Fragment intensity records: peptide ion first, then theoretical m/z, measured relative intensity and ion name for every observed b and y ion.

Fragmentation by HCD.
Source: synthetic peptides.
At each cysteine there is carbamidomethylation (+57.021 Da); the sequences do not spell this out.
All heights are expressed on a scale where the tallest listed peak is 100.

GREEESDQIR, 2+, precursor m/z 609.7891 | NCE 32
175.12[42] y1
214.13[11] b2
288.20[7] y2
343.17[4] b3
402.16[5] b7++
416.26[87] y3
466.19[4] b8++
472.22[14] b4
531.29[9] y4
581.28[4] y9++
618.32[34] y5
688.29[7] b6
747.36[30] y6
803.32[100] b7
876.41[20] y7
931.38[40] b8
1005.45[37] y8
1044.46[21] b9

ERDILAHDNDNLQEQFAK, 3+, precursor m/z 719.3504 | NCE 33
147.11[38] y1
218.15[35] y2
365.22[19] y3
401.18[15] b3
418.22[23] b7++
475.74[46] b8++
493.28[19] y4
514.26[12] b4
532.76[4] b9++
590.27[23] b10++
622.32[19] y5
627.35[35] b5
647.29[42] b11++
698.38[100] b6
703.84[23] b12++
750.38[23] y6
767.87[19] b13++
832.39[35] b14++
835.44[23] b7
863.46[12] y7
878.44[4] y15++
896.42[15] b15++
950.47[8] b8
977.51[27] y8
1092.53[15] y9
1206.57[23] y10
1321.60[12] y11

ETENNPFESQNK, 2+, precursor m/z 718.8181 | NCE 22
147.11[5] y1
231.10[6] b2
261.16[12] y2
360.14[4] b3
389.21[7] y3
425.21[4] y7++
474.18[3] b4
476.25[43] y4
482.23[1] y8++
539.25[3] y9++
588.23[19] b5
603.77[11] y10++
605.29[17] y5
654.30[4] y11++
752.36[9] y6
849.41[100] y7
961.39[6] b8
963.45[18] y8
1048.42[1] b9
1077.50[16] y9
1176.48[1] b10
1206.54[10] y10

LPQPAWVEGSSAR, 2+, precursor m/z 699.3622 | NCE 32
175.12[3] y1
211.14[10] b2
339.20[7] b3
420.22[1] y4
477.24[12] y5
507.29[1] b5
530.26[15] y10++
606.28[15] y6
642.82[9] y12++
705.35[17] y7
891.43[14] y8
962.47[10] y9
1059.52[100] y10
1187.58[13] y11
1284.63[1] y12

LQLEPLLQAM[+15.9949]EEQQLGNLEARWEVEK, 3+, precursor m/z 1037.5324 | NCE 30
147.11[3] y1
242.15[100] b2
276.16[2] y2
355.23[32] b3
375.22[5] y3
484.28[16] b4
504.27[1] y4
581.33[1] b5
690.35[2] y5
694.41[2] b6
722.38[1] y12++
807.50[2] b7
846.45[3] y6
850.44[2] y14++
917.48[7] y7
979.48[2] y16++
1046.53[5] y8
1053.00[8] y17++
1088.52[16] y18++
1152.55[13] y19++
1159.61[4] y9
1209.09[12] y20++
1265.63[5] y21++
1273.65[8] y10
1282.67[34] b11
1314.16[75] y22++
1330.68[10] y11
1378.68[9] y23++
1435.22[18] y24++
1443.76[5] y12